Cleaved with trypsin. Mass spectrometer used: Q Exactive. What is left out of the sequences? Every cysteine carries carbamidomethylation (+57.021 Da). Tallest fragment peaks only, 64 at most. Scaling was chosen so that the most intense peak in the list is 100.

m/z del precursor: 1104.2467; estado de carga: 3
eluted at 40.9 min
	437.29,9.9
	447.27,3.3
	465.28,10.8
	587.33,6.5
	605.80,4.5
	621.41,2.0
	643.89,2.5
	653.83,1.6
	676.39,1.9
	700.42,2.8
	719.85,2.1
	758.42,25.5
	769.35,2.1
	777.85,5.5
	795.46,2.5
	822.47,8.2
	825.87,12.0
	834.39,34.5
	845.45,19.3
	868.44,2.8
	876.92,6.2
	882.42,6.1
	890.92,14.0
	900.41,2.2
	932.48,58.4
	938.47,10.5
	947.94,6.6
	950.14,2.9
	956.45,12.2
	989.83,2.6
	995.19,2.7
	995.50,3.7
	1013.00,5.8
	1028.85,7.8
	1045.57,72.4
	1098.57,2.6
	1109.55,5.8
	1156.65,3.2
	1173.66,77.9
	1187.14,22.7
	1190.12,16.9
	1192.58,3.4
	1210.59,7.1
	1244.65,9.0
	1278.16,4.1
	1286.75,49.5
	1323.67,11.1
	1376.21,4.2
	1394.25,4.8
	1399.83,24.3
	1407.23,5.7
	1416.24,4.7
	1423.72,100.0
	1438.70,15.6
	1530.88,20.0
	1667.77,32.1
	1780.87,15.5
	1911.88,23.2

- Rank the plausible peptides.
  IITHPNFN[+0.9840]GNTLDNDIMLIKLSSPATLNSR 98%

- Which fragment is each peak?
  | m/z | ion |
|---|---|
| 447.27 | b4-H2O |
| 465.28 | b4 |
| 587.33 | y11++ |
| 605.80 | b11++ |
| 643.89 | y12++ |
| 653.83 | b12-NH3++ |
| 676.39 | b6 |
| 700.42 | y13++ |
| 719.85 | b13++ |
| 758.42 | y7 |
| 822.47 | y15++ |
| 825.87 | b15-NH3++ |
| 834.39 | b15++ |
| 845.45 | y8 |
| 882.42 | b16-NH3++ |
| 890.92 | b16++ |
| 932.48 | y9 |
| 938.47 | b8 |
| 947.94 | b17-NH3++ |
| 956.45 | b17++ |
| 995.50 | b9 |
| 1013.00 | b18++ |
| 1028.85 | y28+++ |
| 1045.57 | y10 |
| 1098.57 | p-NH3+++ |
| 1109.55 | b10 |
| 1156.65 | y11-NH3 |
| 1173.66 | y11 |
| 1187.14 | y22++ |
| 1190.12 | b21++ |
| 1192.58 | b11-H2O |
| 1210.59 | b11 |
| 1244.65 | y23++ |
| 1286.75 | y12 |
| 1323.67 | b12 |
| 1399.83 | y13 |
| 1423.72 | y26++ |
| 1438.70 | b13 |
| 1530.88 | y14 |
| 1667.77 | b15 |
| 1780.87 | b16 |
| 1911.88 | b17 |